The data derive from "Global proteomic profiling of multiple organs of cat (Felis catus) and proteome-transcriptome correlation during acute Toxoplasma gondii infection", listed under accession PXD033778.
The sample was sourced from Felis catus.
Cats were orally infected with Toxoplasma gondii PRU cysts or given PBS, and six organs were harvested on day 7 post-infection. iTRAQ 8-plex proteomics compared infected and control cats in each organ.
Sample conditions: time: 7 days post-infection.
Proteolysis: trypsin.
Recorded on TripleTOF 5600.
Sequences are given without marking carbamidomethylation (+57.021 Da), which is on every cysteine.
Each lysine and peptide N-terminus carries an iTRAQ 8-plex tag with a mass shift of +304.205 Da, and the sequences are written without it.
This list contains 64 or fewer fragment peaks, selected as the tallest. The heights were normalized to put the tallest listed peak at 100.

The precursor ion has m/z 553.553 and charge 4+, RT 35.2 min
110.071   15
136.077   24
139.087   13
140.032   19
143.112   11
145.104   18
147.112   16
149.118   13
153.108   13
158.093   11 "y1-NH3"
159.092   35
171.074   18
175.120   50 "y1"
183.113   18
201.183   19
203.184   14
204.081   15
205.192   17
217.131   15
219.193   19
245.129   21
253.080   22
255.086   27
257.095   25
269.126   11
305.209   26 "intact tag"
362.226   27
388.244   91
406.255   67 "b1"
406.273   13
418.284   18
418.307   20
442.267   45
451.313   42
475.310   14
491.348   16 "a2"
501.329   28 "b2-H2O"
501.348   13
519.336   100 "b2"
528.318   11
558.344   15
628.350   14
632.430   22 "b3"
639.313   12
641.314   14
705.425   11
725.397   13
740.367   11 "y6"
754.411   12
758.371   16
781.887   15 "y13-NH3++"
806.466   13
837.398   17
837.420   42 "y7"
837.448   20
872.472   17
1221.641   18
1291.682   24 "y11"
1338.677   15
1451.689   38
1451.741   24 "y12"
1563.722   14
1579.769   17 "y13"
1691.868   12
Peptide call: TILQCALNRPAFFAER, probability 0.99
PTMs: only the fixed ones
Chemical formula: C92[13C]7H159N28[15N]O26S
Calculated mass: 2210.1937 Da
Cleavages seen: 8 of 15
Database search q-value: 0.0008
Source protein: Annexin (PPP3CB, A0ABI7ZKJ9)
Measured neutral mass: 2210.183 Da